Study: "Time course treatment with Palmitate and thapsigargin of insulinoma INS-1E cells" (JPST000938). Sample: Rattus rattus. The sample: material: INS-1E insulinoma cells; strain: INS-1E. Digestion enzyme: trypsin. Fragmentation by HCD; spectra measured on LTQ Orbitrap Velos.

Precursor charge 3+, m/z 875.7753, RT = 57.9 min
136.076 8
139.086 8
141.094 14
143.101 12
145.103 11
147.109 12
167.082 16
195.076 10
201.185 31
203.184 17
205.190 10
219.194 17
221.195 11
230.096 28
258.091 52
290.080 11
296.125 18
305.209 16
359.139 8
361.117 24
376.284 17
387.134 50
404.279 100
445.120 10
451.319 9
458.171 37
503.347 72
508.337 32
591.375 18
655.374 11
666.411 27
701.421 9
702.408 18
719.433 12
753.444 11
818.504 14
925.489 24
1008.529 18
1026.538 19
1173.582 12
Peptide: [+304.2054]-VVYSGDTM[+15.9949]PC[+57.0215]EALVQM[+15.9949]GK[+304.2054]
Chance of being right: 0.99
PTMs: an iTRAQ 8-plex tag on the N-terminus, oxidation on M8, carbamidomethylation on C10, oxidation on M16 and an iTRAQ 8-plex tag on K18; Explained intensity: 73%; Bonds covered: 10 of 17
Annotated peaks: {"136.076": "immonium Y", "230.096": "int(PC[+57.0215]-CO)", "258.091": "int(PC[+57.0215])", "290.080": "int(C[+57.0215]E)", "305.209": "whole tag", "361.117": "int(C[+57.0215]EA)", "376.284": "a1", "387.134": "int(PC[+57.0215]E)", "404.279": "b1", "451.319": "y1", "458.171": "int(PC[+57.0215]EA)", "503.347": "b2", "508.337": "y2", "591.375": "y3-CH4SO", "655.374": "y3", "666.411": "b3", "719.433": "y4-CH4SO", "753.444": "b4", "818.504": "y5-CH4SO", "925.489": "b6", "1008.529": "b7-H2O", "1026.538": "b7", "1173.582": "b8"}